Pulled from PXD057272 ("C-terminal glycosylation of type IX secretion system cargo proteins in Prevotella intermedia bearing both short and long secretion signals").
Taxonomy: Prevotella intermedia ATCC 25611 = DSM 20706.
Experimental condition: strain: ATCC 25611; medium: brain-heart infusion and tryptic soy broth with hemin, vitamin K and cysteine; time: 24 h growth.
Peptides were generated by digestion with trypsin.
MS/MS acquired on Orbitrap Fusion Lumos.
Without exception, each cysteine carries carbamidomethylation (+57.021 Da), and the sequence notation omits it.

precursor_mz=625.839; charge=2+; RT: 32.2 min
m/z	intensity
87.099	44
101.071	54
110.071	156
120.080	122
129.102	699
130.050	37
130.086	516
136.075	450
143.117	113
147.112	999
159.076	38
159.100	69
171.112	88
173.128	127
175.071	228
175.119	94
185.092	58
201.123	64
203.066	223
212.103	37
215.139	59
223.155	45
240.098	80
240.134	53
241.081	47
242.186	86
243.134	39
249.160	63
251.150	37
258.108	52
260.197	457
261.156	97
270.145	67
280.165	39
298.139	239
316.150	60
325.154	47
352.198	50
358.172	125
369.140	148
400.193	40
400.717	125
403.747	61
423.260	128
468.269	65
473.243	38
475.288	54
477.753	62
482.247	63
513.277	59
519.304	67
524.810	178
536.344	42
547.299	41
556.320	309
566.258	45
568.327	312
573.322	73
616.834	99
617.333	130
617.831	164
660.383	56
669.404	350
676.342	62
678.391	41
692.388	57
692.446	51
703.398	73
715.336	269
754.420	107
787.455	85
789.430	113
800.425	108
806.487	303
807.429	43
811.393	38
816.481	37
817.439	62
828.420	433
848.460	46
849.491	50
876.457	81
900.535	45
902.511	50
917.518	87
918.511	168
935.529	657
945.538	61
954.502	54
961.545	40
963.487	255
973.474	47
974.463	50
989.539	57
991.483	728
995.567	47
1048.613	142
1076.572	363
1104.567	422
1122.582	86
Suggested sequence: DSIENRLYLK (high)
Modifications: none
Calculated mass: 1249.6667 Da
Intensity explained: 70%
Cleavages seen: 9 of 9
Precursor neutral mass: 1249.663 Da
Order not shown by the fragments: none
Ions assigned:
m/z 129.102: y1-H2O
m/z 130.086: y1-NH3
m/z 136.075: imm. Y
m/z 147.112: y1
m/z 173.128: SI-CO internal
m/z 175.071: a2
m/z 201.123: SI internal
m/z 203.066: b2
m/z 215.139: IE-CO internal
m/z 242.186: y2-H2O
m/z 243.134: IE internal
m/z 260.197: y2
m/z 298.139: b3-H2O
m/z 316.150: b3
m/z 358.172: b6^2
m/z 400.193: ENR internal
m/z 403.747: y6^2
m/z 423.260: y3
m/z 468.269: y7^2
m/z 513.277: IENR internal
m/z 524.810: y8^2
m/z 536.344: y4
m/z 547.299: NRLY internal
m/z 568.327: y9^2
m/z 616.834: prec-H2O^2
m/z 617.333: prec-NH3^2
m/z 617.831: prec-NH3^2 iso1
m/z 692.446: y5
m/z 715.336: b6
m/z 800.425: a7
m/z 806.487: y6
m/z 811.393: b7-NH3
m/z 828.420: b7
m/z 917.518: y7-H2O
m/z 918.511: y7-NH3
m/z 935.529: y7
m/z 963.487: a8
m/z 973.474: b8-H2O
m/z 974.463: b8-NH3
m/z 991.483: b8
m/z 1048.613: y8
m/z 1076.572: a9
m/z 1104.567: b9